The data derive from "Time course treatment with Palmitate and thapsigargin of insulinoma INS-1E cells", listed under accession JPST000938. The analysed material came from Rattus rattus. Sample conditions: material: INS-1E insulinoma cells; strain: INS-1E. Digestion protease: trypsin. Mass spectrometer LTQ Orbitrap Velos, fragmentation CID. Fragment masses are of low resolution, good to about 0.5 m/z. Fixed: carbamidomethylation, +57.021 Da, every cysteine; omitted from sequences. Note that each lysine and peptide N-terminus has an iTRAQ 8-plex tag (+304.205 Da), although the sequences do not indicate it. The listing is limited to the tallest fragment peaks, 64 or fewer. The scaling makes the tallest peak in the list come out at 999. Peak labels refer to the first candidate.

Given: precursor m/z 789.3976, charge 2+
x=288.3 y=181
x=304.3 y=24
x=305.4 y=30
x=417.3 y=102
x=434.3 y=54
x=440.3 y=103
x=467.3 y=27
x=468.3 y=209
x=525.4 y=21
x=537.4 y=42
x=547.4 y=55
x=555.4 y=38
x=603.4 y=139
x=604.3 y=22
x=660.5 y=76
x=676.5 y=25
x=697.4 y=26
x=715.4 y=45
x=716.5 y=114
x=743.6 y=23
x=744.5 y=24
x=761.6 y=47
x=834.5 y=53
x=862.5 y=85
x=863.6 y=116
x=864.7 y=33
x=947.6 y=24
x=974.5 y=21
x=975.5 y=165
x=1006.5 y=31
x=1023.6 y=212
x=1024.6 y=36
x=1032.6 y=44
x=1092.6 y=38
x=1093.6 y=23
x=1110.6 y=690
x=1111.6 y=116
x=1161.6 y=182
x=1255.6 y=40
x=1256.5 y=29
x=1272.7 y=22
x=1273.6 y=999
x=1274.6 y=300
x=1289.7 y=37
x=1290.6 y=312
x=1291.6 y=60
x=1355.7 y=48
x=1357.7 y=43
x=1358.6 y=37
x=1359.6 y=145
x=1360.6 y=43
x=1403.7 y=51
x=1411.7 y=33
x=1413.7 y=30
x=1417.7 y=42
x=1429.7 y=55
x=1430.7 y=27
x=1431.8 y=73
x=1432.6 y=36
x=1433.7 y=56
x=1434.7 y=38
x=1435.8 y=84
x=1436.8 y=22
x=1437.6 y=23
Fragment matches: 288.3: y2 | 417.3: y3 | 603.4: y5 | 716.5: y6 | 863.6: y7 | 1023.6: y8 | 1110.6: y9 | 468.3: b1 | 555.4: b2 | 715.4: b3 | 862.5: b4 | 975.5: b5 | 1032.6: b6 | 1161.6: b7 | 1290.6: b8 | 1403.7: b9 | 1006.5: y8-NH3 | 1092.6: y9-H2O | 537.4: b2-H2O | 697.4: b3-H2O | 1272.7: b8-H2O | 1273.6: b8-NH3 | 440.3: a1 | 834.5: a4 | 947.6: a5 | 604.3: y5 M+1 | 864.7: y7 M+1 | 1024.6: y8 M+1 | 1111.6: y9 M+1 | 1274.6: b8-NH3 M+1 | 1291.6: b8 M+1
Assignment: YSCFLGEELR
Posterior probability: 99%
Chemical formula: C63[13C]7H108N17[15N]O21S | Monoisotopic mass: 1576.7862 Da | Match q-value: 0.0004 | Protein match: Embigin (Emb, O88775) | Order taken from the database: none